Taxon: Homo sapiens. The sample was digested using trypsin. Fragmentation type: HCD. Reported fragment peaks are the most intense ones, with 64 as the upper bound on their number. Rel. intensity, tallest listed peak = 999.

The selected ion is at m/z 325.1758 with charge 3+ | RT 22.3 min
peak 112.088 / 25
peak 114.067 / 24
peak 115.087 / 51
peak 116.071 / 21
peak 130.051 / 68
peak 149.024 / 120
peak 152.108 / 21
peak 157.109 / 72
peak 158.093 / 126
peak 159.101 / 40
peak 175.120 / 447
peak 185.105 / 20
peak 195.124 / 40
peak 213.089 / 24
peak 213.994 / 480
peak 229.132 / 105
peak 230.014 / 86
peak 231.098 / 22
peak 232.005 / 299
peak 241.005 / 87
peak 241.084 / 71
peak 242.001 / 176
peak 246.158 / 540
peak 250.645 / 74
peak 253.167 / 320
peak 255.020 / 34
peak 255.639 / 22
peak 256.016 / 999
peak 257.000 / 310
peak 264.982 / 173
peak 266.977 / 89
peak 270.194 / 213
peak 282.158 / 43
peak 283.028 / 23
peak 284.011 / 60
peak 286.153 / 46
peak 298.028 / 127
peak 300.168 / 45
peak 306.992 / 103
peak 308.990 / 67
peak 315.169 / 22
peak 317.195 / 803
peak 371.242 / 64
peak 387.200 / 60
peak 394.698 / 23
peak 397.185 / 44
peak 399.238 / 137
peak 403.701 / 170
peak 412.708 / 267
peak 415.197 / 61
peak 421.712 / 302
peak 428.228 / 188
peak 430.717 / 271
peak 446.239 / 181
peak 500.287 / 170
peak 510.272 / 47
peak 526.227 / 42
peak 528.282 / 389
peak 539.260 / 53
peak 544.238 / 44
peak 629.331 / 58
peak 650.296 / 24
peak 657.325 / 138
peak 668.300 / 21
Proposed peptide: LREEEAAR
Confidence: near certain
Modified residues: none
Chemical formula: C39H68N14O15
Mass error: +6.9 ppm
Intensity explained: 53%
Backbone bonds with an ion: 7 of 7
Measured neutral mass: 972.506 Da
Peaks accounted for:
peak 112.088 / 25 imm. R-NH3
peak 114.067 / 24 ?
peak 115.087 / 51 ?
peak 116.071 / 21 ?
peak 130.051 / 68 ?
peak 149.024 / 120 ?
peak 152.108 / 21 ?
peak 157.109 / 72 y1-H2O
peak 158.093 / 126 y1-NH3
peak 159.101 / 40 y3++
peak 175.120 / 447 y1
peak 185.105 / 20 ?
peak 195.124 / 40 ?
peak 213.089 / 24 ?
peak 213.994 / 480 ?
peak 229.132 / 105 y2-NH3
peak 230.014 / 86 ?
peak 231.098 / 22 ?
peak 232.005 / 299 ?
peak 241.005 / 87 ?
peak 241.084 / 71 ?
peak 242.001 / 176 ?
peak 246.158 / 540 y2
peak 250.645 / 74 ?
peak 253.167 / 320 b2-NH3
peak 255.020 / 34 ?
peak 255.639 / 22 b4-H2O++
peak 256.016 / 999 ?
peak 257.000 / 310 ?
peak 264.982 / 173 ?
peak 266.977 / 89 ?
peak 270.194 / 213 b2
peak 282.158 / 43 ?
peak 283.028 / 23 ?
peak 284.011 / 60 ?
peak 286.153 / 46 internal-RE
peak 298.028 / 127 ?
peak 300.168 / 45 y3-NH3
peak 306.992 / 103 ?
peak 308.990 / 67 ?
peak 315.169 / 22 ?
peak 317.195 / 803 y3
peak 371.242 / 64 a3
peak 387.200 / 60 ?
peak 394.698 / 23 ?
peak 397.185 / 44 internal-REE-H2O
peak 399.238 / 137 b3
peak 403.701 / 170 ?
peak 412.708 / 267 ?
peak 415.197 / 61 internal-REE
peak 421.712 / 302 y7-H2O++
peak 428.228 / 188 y4-H2O
peak 430.717 / 271 y7++
peak 446.239 / 181 y4
peak 500.287 / 170 a4
peak 510.272 / 47 b4-H2O
peak 526.227 / 42 ?
peak 528.282 / 389 b4
peak 539.260 / 53 ?
peak 544.238 / 44 internal-REEE
peak 629.331 / 58 a5
peak 650.296 / 24 ?
peak 657.325 / 138 b5
peak 668.300 / 21 ?